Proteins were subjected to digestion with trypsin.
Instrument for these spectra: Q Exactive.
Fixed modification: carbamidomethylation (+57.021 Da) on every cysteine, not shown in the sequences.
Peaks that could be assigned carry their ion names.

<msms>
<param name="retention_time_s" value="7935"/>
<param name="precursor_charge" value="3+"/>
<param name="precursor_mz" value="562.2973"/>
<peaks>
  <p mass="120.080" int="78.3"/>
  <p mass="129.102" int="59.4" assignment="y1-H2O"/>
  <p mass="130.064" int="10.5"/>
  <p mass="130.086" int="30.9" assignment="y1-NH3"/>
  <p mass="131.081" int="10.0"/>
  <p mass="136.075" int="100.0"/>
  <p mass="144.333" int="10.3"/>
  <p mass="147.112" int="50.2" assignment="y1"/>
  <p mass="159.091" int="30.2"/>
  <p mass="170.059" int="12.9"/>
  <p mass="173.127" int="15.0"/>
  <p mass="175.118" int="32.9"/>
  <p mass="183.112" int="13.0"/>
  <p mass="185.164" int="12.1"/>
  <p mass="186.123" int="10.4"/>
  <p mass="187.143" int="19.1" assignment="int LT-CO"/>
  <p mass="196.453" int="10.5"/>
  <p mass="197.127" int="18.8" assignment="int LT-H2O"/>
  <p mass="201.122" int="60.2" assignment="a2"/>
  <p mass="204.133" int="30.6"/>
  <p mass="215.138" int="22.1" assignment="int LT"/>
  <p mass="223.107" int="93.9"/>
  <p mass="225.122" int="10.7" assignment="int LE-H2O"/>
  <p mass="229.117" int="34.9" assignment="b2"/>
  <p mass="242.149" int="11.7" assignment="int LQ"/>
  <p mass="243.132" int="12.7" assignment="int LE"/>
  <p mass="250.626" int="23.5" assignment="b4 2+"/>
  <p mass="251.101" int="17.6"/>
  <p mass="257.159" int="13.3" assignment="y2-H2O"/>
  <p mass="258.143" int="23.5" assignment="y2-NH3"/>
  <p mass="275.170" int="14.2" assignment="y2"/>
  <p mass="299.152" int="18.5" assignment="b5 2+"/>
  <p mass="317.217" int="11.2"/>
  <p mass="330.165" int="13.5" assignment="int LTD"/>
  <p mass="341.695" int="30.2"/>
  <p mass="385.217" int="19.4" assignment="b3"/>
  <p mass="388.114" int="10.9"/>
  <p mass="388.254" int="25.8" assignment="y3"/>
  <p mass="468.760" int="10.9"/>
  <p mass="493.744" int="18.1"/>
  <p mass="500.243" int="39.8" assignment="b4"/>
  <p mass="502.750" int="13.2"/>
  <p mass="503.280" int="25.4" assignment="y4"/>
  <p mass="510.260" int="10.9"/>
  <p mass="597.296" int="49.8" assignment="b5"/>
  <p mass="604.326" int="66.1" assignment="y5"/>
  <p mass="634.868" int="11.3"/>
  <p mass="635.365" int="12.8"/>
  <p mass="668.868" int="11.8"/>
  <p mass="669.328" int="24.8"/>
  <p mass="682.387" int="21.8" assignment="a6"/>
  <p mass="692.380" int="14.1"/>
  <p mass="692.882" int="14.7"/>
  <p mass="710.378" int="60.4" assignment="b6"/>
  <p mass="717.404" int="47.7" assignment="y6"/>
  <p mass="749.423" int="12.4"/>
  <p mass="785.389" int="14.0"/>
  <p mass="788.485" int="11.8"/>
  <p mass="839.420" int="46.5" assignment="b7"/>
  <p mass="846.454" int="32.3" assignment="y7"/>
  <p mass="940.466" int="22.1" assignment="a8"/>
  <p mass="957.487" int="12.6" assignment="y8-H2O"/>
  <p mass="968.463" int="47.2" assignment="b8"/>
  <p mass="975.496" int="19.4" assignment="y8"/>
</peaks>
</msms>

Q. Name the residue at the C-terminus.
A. It is lysine (K).

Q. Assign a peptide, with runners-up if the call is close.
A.
1. DLRDPLEELTDLQK (99%)

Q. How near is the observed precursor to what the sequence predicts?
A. Error +1.3 ppm vs. calculated m/z 562.2966.

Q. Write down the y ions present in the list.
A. y1, y2, y3, y4, y5, y6, y7 and y8.

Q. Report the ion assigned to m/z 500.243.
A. You are looking at b4 at m/z 500.243, which corresponds to the first 4 residues (DLRD), charge 1+.

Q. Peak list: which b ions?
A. b2, b3, b4, b5, b6, b7 and b8.